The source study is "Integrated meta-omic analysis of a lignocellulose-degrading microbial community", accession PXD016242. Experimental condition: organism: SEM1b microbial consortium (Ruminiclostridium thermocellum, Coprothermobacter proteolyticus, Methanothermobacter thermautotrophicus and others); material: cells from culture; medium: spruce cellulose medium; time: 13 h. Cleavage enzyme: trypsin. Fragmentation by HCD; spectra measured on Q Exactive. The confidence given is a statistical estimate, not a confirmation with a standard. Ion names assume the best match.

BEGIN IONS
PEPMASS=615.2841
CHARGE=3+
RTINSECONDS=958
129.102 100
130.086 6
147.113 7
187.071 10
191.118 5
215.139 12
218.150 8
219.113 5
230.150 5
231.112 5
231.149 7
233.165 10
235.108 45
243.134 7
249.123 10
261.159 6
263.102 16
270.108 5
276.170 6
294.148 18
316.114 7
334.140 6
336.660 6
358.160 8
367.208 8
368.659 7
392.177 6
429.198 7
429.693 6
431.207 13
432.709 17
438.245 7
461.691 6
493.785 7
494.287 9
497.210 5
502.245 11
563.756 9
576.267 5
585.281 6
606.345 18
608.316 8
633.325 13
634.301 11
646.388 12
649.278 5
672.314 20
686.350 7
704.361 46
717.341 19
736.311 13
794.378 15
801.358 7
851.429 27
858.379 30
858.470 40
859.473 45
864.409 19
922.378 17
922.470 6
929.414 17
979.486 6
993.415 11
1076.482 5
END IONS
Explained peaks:
129.10  y1-H2O
130.09  y1-NH3
147.11  y1
230.15  y2-CH4SO
276.17  b2
294.15  y2
316.11  internal EDA
334.14  internal DAF
336.66  y6-CH4SO++
358.16  internal LED
367.21  y3-CH4SO
368.66  y6++
429.20  internal LEDA
429.69  y8-CH4SO++
431.21  y3
438.25  y4-CH4SO
461.69  y8++
497.21  y9++
502.25  y4
585.28  y5-CH4SO
633.33  b5
649.28  y5
672.31  y6-CH4SO
686.35  b6-H2O
704.36  b6
736.31  y6
801.36  y7-CH4SO
851.43  b7
858.38  y15++
922.38  y8
922.47  b8
929.41  y9-CH4SO
979.49  b9
993.42  y9
1076.48  y10-CH4SO
Putative peptide: KFLEDAFAGESM(ox)AHM(ox)K
Reliability: confident
Other contenders: none found
Mods: oxidation on M12 and oxidation on M15
Formula: C80H122N20O26S2
Mass error: +1.3 ppm
Explained intensity: 55%
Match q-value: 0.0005
From protein: Chain A, Rubrerythrin From Pyrococcus Furiosus (COPRO5265_0476, B5Y7T8)
Protein positions: 7-22
Species: Coprothermobacter proteolyticus
Precursor neutral mass: 1842.830 Da